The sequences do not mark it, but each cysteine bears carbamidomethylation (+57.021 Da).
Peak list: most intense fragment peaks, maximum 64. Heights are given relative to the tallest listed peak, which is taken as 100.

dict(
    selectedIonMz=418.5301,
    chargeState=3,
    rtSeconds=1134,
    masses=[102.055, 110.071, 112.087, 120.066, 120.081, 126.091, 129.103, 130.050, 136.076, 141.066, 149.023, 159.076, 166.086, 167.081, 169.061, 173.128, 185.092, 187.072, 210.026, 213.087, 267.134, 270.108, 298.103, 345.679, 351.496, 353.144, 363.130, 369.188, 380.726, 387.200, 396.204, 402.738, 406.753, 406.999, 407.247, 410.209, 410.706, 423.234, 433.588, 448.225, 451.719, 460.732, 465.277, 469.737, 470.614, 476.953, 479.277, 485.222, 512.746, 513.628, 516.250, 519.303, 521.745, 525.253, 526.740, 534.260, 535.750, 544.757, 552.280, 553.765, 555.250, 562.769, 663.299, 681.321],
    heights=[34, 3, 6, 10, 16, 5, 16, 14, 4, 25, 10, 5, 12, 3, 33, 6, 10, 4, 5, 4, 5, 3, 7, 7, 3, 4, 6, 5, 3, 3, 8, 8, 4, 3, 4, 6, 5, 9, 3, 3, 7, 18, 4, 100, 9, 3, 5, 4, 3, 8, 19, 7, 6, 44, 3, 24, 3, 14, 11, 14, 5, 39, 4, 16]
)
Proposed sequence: EGETREERTF
Confidence: 99%
PTMs: none
Matched intensity: 64%
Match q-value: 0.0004
Order not shown by the fragments: T4-R5
Peak annotations: a1 (102.055), R-NH3 immonium (112.087), F immonium (120.081), a2 (159.076), y1 (166.086), b2-H2O (169.061), b2 (187.072), y2 (267.134), b3-H2O (298.103), int. ETR-H2O (369.188), int. ETR (387.200), y6-H2O++ (410.209), y6-NH3++ (410.706), y3 (423.234), y7-H2O++ (460.732), y7++ (469.737), b8-H2O++ (485.222), y8-H2O++ (525.253), y8++ (534.260), b9-H2O++ (535.750), b9++ (544.757), y4 (552.280), y9-H2O++ (553.765), b5-H2O (555.250), y9++ (562.769), y5 (681.321)

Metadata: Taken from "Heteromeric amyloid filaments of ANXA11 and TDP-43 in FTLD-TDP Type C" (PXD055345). Biological source: Homo sapiens. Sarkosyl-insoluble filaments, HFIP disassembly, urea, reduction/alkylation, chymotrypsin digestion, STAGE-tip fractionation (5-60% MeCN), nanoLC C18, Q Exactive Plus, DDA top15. Recorded for this sample: material: prefrontal cortex, sarkosyl-insoluble filament extract; clinical group: FTLD-TDP type C; extract: sarkosyl-insoluble, chymotrypsin digest; fraction: 5. Enzymatic digestion was performed using chymotrypsin. These are HCD spectra acquired on Q Exactive Plus.